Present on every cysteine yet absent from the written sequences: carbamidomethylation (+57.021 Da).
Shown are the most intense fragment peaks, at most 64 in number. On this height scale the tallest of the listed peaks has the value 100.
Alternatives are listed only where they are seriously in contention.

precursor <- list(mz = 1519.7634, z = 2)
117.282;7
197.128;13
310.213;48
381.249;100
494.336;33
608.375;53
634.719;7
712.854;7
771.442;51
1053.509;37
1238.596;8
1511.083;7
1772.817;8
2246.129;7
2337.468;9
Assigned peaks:
y9 1053.509
y11 +NA 1238.596
b2 +(+26)-LG 197.128
b3 +L 310.213
b4 +A 381.249
b5 +L 494.336
b6 +N 608.375
b7 +Y 771.442
Possible sequences:
* (+26)-LGLALNYSVFYYEIQNAPEQACHLAK | 0.40

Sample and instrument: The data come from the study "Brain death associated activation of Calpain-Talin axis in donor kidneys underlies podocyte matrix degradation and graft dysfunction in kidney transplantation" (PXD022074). Sampled organism(s): Homo sapiens. Sample details: run type: fraction series; material: kidney cortex biopsy, pooled; fraction: gel slice 18. Digestion of the proteins employed trypsin. Analysis was carried out on Q Exactive HF.